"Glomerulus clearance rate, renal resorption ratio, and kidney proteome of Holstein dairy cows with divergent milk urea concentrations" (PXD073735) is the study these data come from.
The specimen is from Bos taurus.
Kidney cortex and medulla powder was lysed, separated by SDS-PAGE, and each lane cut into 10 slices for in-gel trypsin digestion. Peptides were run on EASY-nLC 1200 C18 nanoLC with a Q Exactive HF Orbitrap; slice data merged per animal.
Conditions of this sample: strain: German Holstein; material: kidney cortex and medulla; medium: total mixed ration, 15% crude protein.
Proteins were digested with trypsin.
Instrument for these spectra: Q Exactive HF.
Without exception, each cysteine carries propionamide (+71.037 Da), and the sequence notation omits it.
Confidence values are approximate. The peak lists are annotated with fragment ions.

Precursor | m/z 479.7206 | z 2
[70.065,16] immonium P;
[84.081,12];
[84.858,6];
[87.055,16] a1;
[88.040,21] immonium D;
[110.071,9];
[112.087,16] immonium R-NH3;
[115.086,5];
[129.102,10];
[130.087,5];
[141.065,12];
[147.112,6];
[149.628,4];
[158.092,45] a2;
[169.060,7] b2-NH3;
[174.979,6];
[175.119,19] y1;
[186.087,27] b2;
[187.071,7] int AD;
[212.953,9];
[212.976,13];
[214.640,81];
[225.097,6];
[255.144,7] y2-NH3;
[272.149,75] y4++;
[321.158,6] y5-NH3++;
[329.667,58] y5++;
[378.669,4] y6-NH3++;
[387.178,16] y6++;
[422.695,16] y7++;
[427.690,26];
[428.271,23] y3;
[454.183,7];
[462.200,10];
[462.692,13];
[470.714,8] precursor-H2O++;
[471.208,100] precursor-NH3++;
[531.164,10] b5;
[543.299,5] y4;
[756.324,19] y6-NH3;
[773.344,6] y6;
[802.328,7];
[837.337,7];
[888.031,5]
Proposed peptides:
* NADDDRPR (prob. 99%)
Modifications: none
Elemental formula: C36H59N15O16
Theoretical neutral mass: 957.4264 Da
Matched intensity: 67%
Order taken from the database: R6-P7